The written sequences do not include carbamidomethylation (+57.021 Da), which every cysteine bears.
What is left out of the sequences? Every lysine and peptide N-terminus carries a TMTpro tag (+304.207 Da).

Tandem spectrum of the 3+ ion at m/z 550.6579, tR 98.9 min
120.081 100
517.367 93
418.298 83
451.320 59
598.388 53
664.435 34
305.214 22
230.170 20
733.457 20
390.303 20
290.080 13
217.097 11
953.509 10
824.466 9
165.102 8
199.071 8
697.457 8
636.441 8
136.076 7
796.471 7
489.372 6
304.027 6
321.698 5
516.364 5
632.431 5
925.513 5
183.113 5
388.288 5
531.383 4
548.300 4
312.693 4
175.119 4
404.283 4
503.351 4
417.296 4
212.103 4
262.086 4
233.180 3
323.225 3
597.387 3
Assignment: LVFCEVFK, 0.99
Precursor mass error: +0.7 ppm; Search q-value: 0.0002; Precursor neutral mass: 1648.952 Da; Order taken from the database: none
Explained peaks: imm(F) 120.08; b(2) 517.37; b(1) 418.30; y(1) 451.32; y(2) 598.39; b(3) 664.44; cleaved tag 305.21; a(1) 390.30; internal CE 290.08; b(5) 953.51; b(4) 824.47; y(3) 697.46; a(3) 636.44; a(4) 796.47; a(2) 489.37; a(5) 925.51; internal CE-CO 262.09

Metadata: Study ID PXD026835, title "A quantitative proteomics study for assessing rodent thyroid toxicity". Organism: Rattus norvegicus. Tissue lysed in RIPA buffer with inhibitors; SP3 digestion with trypsin; TMTpro 16-plex labelling; two fractions; nano-LC (UltiMate 3000, NanoMate ESI) on Q Exactive HF, top-15 data-dependent acquisition. Protein digestion was performed with trypsin. Acquisition details: instrument Q Exactive HF, fragmentation HCD.